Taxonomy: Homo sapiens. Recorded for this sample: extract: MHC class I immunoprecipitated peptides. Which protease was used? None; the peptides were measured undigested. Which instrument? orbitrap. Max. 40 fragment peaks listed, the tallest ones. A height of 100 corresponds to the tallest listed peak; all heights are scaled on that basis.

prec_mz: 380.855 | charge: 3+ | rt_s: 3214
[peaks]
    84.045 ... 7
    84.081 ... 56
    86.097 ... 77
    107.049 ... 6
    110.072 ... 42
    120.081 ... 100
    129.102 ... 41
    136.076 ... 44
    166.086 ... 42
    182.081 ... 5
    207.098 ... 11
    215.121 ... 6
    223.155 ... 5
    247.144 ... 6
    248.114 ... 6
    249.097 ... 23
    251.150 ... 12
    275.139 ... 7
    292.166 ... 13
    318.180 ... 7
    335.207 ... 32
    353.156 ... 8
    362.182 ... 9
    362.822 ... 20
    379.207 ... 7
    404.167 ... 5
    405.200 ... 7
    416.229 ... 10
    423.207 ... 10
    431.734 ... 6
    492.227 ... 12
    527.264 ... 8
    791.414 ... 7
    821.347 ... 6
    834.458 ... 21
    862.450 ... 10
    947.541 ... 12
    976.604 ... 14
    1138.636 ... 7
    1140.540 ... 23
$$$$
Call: KYMSSQHLF, firm
Mods: none; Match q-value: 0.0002; Protein: Brefeldin A-inhibited guanine nucleotide-exchange protein 2 (ARFGEF2, Q9Y6D5); Species: Homo sapiens; Precursor neutral mass: 1139.543 Da; Stretches of unproven order: K1-Y2, S4-Q6, H7-L8
Peaks accounted for:
m/z 84.045: imm Q-NH3
m/z 84.081: imm K-NH3
m/z 86.097: imm L/I
m/z 110.072: imm H
m/z 120.081: imm F
m/z 136.076: imm Y
m/z 166.086: y1
m/z 223.155: internal HL-CO
m/z 251.150: internal HL
m/z 275.139: b2-NH3
m/z 292.166: b2
m/z 353.156: internal SQH
m/z 379.207: internal QHL
m/z 405.200: b3-H2O
m/z 416.229: y3
m/z 423.207: b3
m/z 492.227: b4-H2O
m/z 527.264: y4-NH3